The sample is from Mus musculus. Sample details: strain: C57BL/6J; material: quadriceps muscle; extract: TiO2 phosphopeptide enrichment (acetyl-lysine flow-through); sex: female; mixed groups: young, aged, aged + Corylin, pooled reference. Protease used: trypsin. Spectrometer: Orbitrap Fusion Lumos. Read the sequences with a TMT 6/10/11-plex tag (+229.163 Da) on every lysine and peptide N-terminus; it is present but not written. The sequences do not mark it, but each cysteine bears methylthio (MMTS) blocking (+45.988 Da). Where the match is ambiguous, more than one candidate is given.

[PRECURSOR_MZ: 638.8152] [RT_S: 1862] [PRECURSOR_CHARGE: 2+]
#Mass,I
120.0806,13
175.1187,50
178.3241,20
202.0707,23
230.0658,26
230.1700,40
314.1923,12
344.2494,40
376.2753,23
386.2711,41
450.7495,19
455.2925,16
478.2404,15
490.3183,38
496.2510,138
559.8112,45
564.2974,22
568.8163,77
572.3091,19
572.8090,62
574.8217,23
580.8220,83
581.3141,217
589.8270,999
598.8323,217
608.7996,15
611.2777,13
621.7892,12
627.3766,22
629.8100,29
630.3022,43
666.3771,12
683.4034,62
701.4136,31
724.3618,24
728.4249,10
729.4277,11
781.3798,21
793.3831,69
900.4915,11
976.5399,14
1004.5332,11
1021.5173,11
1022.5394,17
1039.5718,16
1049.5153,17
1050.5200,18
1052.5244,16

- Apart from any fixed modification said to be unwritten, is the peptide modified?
  Yes, list phosphorylation on S2.

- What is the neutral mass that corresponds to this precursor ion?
  1275.616 Da, found by subtracting 1.00728 from the m/z and multiplying the difference by 2.

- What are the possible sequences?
  RS[+79.9663]IDSSFR
Confidence in the match: very high

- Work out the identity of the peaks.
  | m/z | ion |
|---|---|
| 120.0806 | imm. F |
| 175.1187 | y1 |
| 230.1700 | cleaved tag |
| 386.2711 | b1 |
| 455.2925 | b2-H3PO4 |
| 478.2404 | y4-H2O |
| 496.2510 | y4 |
| 589.8270 | p-H3PO4^2 |
| 611.2777 | y5 |
| 629.8100 | p-H2O^2 |
| 630.3022 | p-NH3^2 |
| 683.4034 | b4-H3PO4 |
| 724.3618 | y6 |
| 781.3798 | b4 |
| 793.3831 | y7-H3PO4 |
| 1004.5332 | b7-H3PO4 |

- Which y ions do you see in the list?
  y1, y4, y5 and y6.